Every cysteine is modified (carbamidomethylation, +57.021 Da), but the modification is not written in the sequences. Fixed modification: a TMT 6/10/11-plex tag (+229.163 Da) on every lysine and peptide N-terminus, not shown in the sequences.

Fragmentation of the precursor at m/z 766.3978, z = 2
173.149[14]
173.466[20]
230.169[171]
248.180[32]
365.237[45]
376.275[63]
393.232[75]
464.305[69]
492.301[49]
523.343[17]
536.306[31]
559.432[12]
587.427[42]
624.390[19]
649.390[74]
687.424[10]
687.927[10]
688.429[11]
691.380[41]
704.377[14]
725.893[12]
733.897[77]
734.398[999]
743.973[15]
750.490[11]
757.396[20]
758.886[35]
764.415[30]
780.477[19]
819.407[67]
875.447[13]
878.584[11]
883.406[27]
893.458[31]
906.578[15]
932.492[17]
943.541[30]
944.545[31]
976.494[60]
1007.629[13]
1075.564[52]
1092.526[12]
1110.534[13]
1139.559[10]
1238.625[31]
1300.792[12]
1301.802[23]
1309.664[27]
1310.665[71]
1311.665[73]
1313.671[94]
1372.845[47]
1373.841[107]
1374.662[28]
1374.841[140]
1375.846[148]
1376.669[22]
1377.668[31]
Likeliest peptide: YVM[+15.9949]EDLCK
Est. probability: 99%
Other candidates: none found
Mods: oxidation on M3
Chemical formula: C61[13C]8H112N12[15N]2O20S2
Calculated monoisotopic mass: 1530.7828 Da
Mass error: -1.1 ppm
Bonds covered: 7 of 7
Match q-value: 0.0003
Protein: dihydroxy-acid dehydratase (CTHT_0068400, G0SH22)
Position in protein: 353-360
Fragment annotation:
m/z 230.169: cleaved tag
m/z 365.237: a1
m/z 376.275: y1
m/z 393.232: b1
m/z 464.305: a2
m/z 492.301: b2
m/z 536.306: y2
m/z 649.390: y3
m/z 704.377: b4-CH4SO
m/z 734.398: precursor-CH4SO^2+
m/z 757.396: precursor-H2O^2+
m/z 764.415: y4
m/z 819.407: b5-CH4SO
m/z 875.447: y5-H2O
m/z 883.406: b5
m/z 893.458: y5
m/z 932.492: b6-CH4SO
m/z 976.494: y6-CH4SO
m/z 1075.564: y7-CH4SO
m/z 1092.526: b7-CH4SO
m/z 1139.559: y7
Further peaks fit a co-eluting peptide: KYGVTFK [z=2] - y2 523.343, y3 624.390, b2 750.490, y5 780.477, b4 906.578, y6 943.541, b5 1007.629

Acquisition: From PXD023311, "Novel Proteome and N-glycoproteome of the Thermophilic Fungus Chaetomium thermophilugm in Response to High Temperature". In terms of species, the sample is from Thermochaetoides thermophila. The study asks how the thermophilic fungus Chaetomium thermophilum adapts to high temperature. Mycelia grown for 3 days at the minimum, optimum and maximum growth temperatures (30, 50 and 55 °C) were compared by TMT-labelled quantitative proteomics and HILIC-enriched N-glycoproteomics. The sample: strain: CGMCC 3.17990; material: mycelium; medium: CCM medium; time: 3 days growth; temperature: 30, 50 and 55 °C mixed in one TMT set; fraction: 17. Protease for the digest: trypsin. Fragmentation was carried out by HCD, with Q Exactive Plus as the instrument.